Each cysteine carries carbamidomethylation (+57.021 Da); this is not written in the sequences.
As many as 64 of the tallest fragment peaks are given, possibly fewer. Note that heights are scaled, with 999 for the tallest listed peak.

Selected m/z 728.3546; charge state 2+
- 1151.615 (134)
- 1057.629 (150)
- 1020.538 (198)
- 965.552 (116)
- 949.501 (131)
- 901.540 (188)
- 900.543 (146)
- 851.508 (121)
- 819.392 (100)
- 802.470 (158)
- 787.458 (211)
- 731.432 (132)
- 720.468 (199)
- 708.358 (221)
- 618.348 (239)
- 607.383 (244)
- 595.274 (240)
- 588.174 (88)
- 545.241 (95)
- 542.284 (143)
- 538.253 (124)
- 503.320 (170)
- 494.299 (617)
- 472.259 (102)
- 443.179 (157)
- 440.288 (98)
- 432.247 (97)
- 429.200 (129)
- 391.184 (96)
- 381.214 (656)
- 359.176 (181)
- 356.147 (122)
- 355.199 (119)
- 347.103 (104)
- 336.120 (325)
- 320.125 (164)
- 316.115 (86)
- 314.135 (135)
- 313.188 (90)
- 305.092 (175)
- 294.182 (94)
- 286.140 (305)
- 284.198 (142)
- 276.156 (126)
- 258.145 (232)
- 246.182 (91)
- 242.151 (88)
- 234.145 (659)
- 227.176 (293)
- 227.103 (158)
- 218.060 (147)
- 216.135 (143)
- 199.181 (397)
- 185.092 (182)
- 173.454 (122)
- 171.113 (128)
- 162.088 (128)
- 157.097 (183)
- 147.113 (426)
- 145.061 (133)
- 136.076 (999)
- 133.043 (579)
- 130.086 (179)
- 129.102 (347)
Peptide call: SGCGENMLILFSK
Chance of being right: 0.99
Molecular formula: C62H102N16O20S2
Bond coverage: 10 of 12
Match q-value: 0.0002
From protein: Uncharacterized protein (HMPREF0397_0296, D5RAR1)
Protein positions: 56-68
Taxon: Fusobacterium nucleatum
Stretches of unproven order: S1-G2, G4-E5
Peaks accounted for: 234.15 y2, 381.21 y3, 494.30 y4, 133.04 imm(C(cam)), 147.11 y1, 129.10 y1-H2O, 607.38 y5, 720.47 y6, 359.18 internal NML, 130.09 y1-NH3, 305.09 b3, 216.14 y2-H2O, 1151.62 y10, 145.06 b2, 851.51 y7, 965.55 y8, 347.10 internal CGE, 472.26 internal NMLI, 588.17 b6-NH3

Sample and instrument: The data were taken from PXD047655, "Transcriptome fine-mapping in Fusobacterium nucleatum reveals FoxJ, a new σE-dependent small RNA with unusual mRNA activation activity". The material is from Fusobacterium nucleatum subsp. nucleatum ATCC 23726. The sample: strain: ATCC 23726; material: cells; genome: NZ_CP028109.1. The digestion used trypsin. Setup: Orbitrap Fusion, HCD.